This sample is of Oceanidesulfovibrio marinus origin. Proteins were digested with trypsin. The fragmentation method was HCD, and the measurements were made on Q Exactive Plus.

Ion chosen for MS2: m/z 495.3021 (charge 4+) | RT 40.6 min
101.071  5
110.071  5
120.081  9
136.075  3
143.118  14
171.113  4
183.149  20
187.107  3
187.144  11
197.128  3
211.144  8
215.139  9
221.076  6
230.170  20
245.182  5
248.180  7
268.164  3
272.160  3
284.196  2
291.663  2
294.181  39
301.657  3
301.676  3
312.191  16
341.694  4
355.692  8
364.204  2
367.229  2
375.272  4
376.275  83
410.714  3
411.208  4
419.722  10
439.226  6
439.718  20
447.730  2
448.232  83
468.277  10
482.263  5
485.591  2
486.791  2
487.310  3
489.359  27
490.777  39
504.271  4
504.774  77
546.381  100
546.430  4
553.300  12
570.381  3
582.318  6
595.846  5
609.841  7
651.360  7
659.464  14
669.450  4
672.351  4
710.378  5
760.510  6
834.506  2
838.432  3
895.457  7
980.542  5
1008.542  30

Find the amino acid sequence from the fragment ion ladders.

Given a precursor m/z of 495.3021 and a charge of 4+, the neutral mass equals 1977.179 Da.

Starting from water plus a proton (19.018), the y series reads from the C-terminus:
y1 376.275: +357.257 = K(+229.16)
y2 489.359: +113.084 = L/I
y3 546.381: +57.022 = G
y4 659.464: +113.083 = L/I
y5 760.510: +101.046 = T
Whole peptide (MH+) minus the last y ion: 1217.68 = a stretch of undetermined residues

b-ion series, N-terminus onward, starting at 1.007 (a proton):
b2 468.277: +467.270 = possibly H + T, after taking off the terminal +229.16 (order not shown)
b3 582.318: +114.041 = N
b4 710.378: +128.060 = Q
b5 838.432: +128.054 = Q
b6 895.457: +57.025 = G
b7 1008.542: +113.085 = L/I

The complement of y 760.510 lies 210.14 from b 1008.542: possibly L/I + P (order not shown)

Putting the steps together: <467.270>NQQGL<210.14>TLGLK[TMT6plex]. This is not a full sequence. Leu and Ile weigh the same, so both are written L.

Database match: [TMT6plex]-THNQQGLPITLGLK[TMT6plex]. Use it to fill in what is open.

467.270: [TMT6plex]-TH, 467.270 by calculation
210.14: PI, 210.137 by calculation
Total: 1977.178 Da calculated, 1977.179 Da from the precursor.

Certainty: very strong, 99%
Peak labels: 376.275 = y1 | 489.359 = y2 | 245.182 = y2(2+) | 546.381 = y3 | 659.464 = y4 | 760.510 = y5 | 468.277 = b2 | 582.318 = b3 | 291.663 = b3(2+) | 710.378 = b4 | 355.692 = b4(2+) | 838.432 = b5 | 419.722 = b5(2+) | 895.457 = b6 | 448.232 = b6(2+) | 1008.542 = b7 | 504.774 = b7(2+) | 553.300 = b8(2+) | 609.841 = b9(2+) | 410.714 = b5-H2O(2+) | 411.208 = b5-NH3(2+) | 439.226 = b6-H2O(2+) | 439.718 = b6-NH3(2+) | 651.360 = b10-H2O(2+) | 980.542 = a7 | 143.118 = int. GL-CO | 171.113 = int. GL | 183.149 = int. LP-CO | 187.144 = int. IT-CO | 197.128 = int. IT-H2O | 211.144 = int. LP | 215.139 = int. IT | 268.164 = int. GLP | 272.160 = int. TLG | 284.196 = int. LGL | 294.181 = int. PIT-H2O | 312.191 = int. PIT | 101.071 = Q immonium | 110.071 = H immonium | 230.170 = whole tag